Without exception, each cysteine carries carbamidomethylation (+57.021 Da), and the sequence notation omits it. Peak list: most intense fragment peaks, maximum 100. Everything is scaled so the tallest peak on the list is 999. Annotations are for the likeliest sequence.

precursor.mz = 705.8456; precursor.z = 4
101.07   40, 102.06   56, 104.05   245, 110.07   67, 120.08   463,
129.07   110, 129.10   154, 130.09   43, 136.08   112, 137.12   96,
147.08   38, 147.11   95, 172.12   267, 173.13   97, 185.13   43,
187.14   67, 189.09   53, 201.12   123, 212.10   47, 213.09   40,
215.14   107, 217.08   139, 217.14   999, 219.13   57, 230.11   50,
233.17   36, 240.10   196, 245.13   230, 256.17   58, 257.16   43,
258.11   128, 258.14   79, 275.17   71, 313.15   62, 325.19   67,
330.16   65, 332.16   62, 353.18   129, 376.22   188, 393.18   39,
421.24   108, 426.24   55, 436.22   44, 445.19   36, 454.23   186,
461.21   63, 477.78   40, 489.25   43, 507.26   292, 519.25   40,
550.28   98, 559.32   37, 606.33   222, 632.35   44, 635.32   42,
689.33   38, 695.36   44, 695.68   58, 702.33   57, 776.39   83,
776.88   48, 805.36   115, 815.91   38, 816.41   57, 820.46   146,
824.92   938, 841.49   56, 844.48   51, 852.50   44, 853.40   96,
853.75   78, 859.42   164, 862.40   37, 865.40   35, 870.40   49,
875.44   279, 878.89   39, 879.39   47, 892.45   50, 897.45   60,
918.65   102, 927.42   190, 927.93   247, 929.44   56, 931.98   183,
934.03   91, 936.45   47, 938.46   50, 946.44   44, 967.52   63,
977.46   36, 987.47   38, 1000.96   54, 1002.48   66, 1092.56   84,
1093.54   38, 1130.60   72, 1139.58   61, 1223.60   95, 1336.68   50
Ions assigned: 147.11: y1, 275.17: y2, 376.22: y3, 507.26: y4, 606.33: y5, 820.46: y7, 967.52: y8, 1139.58: y10, 1002.48: y18++, 859.42: y23+++, 245.13: b2, 332.16: b3, 461.21: b4, 927.42: b17++, 1000.96: b18++, 129.10: y1-H2O, 130.09: y1-NH3, 257.16: y2-H2O, 258.14: y2-NH3, 489.25: y4-H2O, 635.32: y11-NH3++, 702.33: b13-NH3++, 217.14: a2, 330.16: ISE internal, 445.19: SEID internal, 101.07: imm(Q), 102.06: imm(E), 104.05: imm(M), 120.08: imm(F), 927.93: b17++ isotope
Rank 1: MISEIDKEGTGKMNFGDFLTVMTQK 0.99
Elemental formula: C122H198N30O40S3; Calculated monoisotopic mass: 2819.3544 Da; Mass error: -0.4 ppm; Intensity explained: 42%; Bond coverage: 12 of 24; Protein match: Centrin-2 (CETN2, P41208); Species: Homo sapiens; Observed mass: 2819.353 Da; Order taken from the database: M1-I2, I5-K7, E8-F15, G16-D17, L19-T20

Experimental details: The sample material stems from Homo sapiens. Experimental condition: extract: whole proteome; method: triplex SILAC (light/medium/heavy), basic reversed-phase fractionation, Q Exactive; silac mix: light DMSO, medium lenalidomide 1 uM, heavy lenalidomide 10 uM; fraction: 04. Proteins were proteolysed with trypsin. Which fragmentation method? HCD.